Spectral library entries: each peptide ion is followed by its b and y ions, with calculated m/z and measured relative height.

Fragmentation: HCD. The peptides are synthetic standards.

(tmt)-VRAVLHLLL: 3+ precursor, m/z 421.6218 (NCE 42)
mz=132.102 int=11 y1
mz=243.174 int=17 b2^2
mz=245.186 int=11 y2
mz=278.692 int=20 b3^2
mz=328.226 int=57 b4^2
mz=329.239 int=8 b1
mz=384.768 int=100 b5^2
mz=453.298 int=93 b6^2
mz=485.340 int=9 b2
mz=556.377 int=9 b3
mz=655.445 int=41 b4
mz=768.529 int=91 b5
mz=905.588 int=6 b6

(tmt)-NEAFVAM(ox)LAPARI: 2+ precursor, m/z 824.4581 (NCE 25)
mz=344.213 int=44 b1
mz=456.293 int=91 y4
mz=473.256 int=100 b2
mz=527.330 int=33 y5
mz=544.293 int=48 b3
mz=640.414 int=11 y6
mz=691.361 int=42 b4
mz=758.911 int=54 b12^2
mz=787.449 int=11 y7
mz=790.430 int=52 b5
mz=861.467 int=32 b6
mz=957.555 int=18 y9
mz=1008.502 int=17 b7
mz=1104.623 int=13 y10
mz=1121.586 int=13 b8
mz=1175.661 int=23 y11
mz=1192.623 int=40 b9

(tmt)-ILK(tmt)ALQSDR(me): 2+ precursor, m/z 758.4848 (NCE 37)
mz=189.135 int=100 y1
mz=304.162 int=3 y2
mz=343.254 int=33 b1
mz=391.194 int=4 y3
mz=442.820 int=8 b4^2
mz=456.338 int=12 b2
mz=499.362 int=11 b5^2
mz=519.252 int=7 y4
mz=530.819 int=3 y7^2
mz=563.392 int=18 b6^2
mz=587.361 int=11 y8^2
mz=606.908 int=7 b7^2
mz=632.336 int=7 y5
mz=664.421 int=49 b8^2
mz=703.373 int=13 y6
mz=813.596 int=15 b3
mz=884.633 int=9 b4
mz=997.717 int=6 b5
mz=1060.631 int=10 y7
mz=1125.776 int=5 b6
mz=1173.715 int=24 y8
mz=1212.808 int=5 b7
mz=1327.835 int=37 b8

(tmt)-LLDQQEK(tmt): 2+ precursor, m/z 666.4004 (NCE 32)
mz=343.254 int=49 b1
mz=376.276 int=51 y1
mz=456.338 int=29 b2
mz=505.318 int=17 y2
mz=571.365 int=100 b3
mz=633.377 int=16 y3
mz=699.424 int=14 b4
mz=761.435 int=74 y4
mz=827.482 int=14 b5
mz=876.462 int=31 y5
mz=956.525 int=19 b6
mz=989.547 int=43 y6

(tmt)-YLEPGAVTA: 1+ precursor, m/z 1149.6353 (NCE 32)
mz=191.103 int=1 y2
mz=393.234 int=33 b1
mz=506.318 int=34 b2
mz=515.282 int=18 y6
mz=635.360 int=100 b3
mz=732.413 int=4 b4
mz=789.434 int=9 b5
mz=860.472 int=22 b6
mz=959.540 int=13 b7
mz=1060.588 int=4 b8

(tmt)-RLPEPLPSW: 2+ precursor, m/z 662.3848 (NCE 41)
mz=205.097 int=22 y1
mz=292.129 int=56 y2
mz=363.229 int=54 b4^2
mz=386.271 int=33 b1
mz=389.182 int=36 y3
mz=411.755 int=100 b5^2
mz=468.297 int=21 b6^2
mz=499.355 int=11 b2
mz=502.266 int=2 y4
mz=516.824 int=6 b7^2
mz=560.340 int=4 b8^2
mz=596.408 int=3 b3
mz=599.319 int=2 y5
mz=725.451 int=49 b4
mz=822.503 int=14 b5
mz=935.588 int=21 b6

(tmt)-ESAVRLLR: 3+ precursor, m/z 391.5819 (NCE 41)
mz=175.119 int=100 y1
mz=279.198 int=2 y4^2
mz=288.203 int=28 y2
mz=328.732 int=4 y5^2
mz=359.213 int=52 b1
mz=364.250 int=4 y6^2
mz=386.729 int=43 b5^2
mz=401.287 int=42 y3
mz=407.767 int=24 y7^2
mz=443.271 int=3 b6^2
mz=446.245 int=98 b2
mz=499.813 int=2 b7^2
mz=517.282 int=68 b3
mz=616.350 int=17 b4
mz=814.526 int=4 y7

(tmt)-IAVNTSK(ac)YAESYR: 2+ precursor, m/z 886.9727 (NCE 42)
mz=175.119 int=66 y1
mz=338.182 int=16 y2
mz=343.254 int=100 b1
mz=414.291 int=95 b2
mz=425.214 int=48 y3
mz=513.360 int=28 b3
mz=554.257 int=6 y4
mz=625.294 int=10 y5
mz=627.403 int=20 b4
mz=728.450 int=12 b5
mz=788.357 int=9 y6
mz=815.482 int=12 b6
mz=958.463 int=5 y7
mz=985.588 int=10 b7
mz=1045.495 int=7 y8
mz=1146.543 int=5 y9
mz=1148.651 int=3 b8
mz=1219.688 int=1 b9
mz=1260.585 int=9 y10
mz=1359.654 int=7 y11
mz=1430.691 int=12 y12
mz=1598.826 int=1 b12

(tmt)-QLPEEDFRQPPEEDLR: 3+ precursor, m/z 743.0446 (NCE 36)
mz=120.081 int=3 immonium F
mz=175.119 int=14 y1
mz=288.203 int=100 y2
mz=358.229 int=24 b1
mz=403.230 int=3 y3
mz=428.214 int=3 y7^2
mz=471.313 int=25 b2
mz=532.273 int=2 y4
mz=622.827 int=10 b8^2
mz=643.828 int=62 y10^2
mz=686.857 int=6 b9^2
mz=697.408 int=7 b4
mz=701.341 int=3 y11^2
mz=758.368 int=6 y6
mz=765.863 int=4 y12^2
mz=826.451 int=4 b5
mz=848.431 int=5 b12^2
mz=855.421 int=17 y7
mz=878.910 int=5 y14^2
mz=912.952 int=3 b13^2
mz=935.453 int=7 y15^2
mz=941.478 int=32 b6
mz=970.465 int=55 b14^2
mz=983.479 int=4 y8
mz=1027.007 int=3 b15^2
mz=1088.546 int=1 b7

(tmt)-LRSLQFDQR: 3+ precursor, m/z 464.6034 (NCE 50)
mz=175.119 int=58 y1
mz=250.181 int=24 b2^2
mz=293.697 int=11 b3^2
mz=303.178 int=100 y2
mz=343.254 int=27 b1
mz=350.239 int=4 b4^2
mz=414.269 int=6 b5^2
mz=418.204 int=4 y3
mz=499.355 int=2 b2
mz=565.273 int=4 y4
mz=586.387 int=2 b3
mz=693.331 int=2 y5
mz=699.471 int=5 b4
mz=827.530 int=2 b5
mz=893.448 int=2 y7

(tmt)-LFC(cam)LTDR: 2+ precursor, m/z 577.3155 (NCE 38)
mz=175.119 int=100 y1
mz=290.146 int=4 y2
mz=343.254 int=26 b1
mz=391.194 int=4 y3
mz=490.323 int=20 b2
mz=504.278 int=4 y4
mz=650.353 int=27 b3
mz=664.308 int=5 y5
mz=763.437 int=10 b4
mz=811.377 int=15 y6
mz=864.485 int=5 b5
mz=979.512 int=14 b6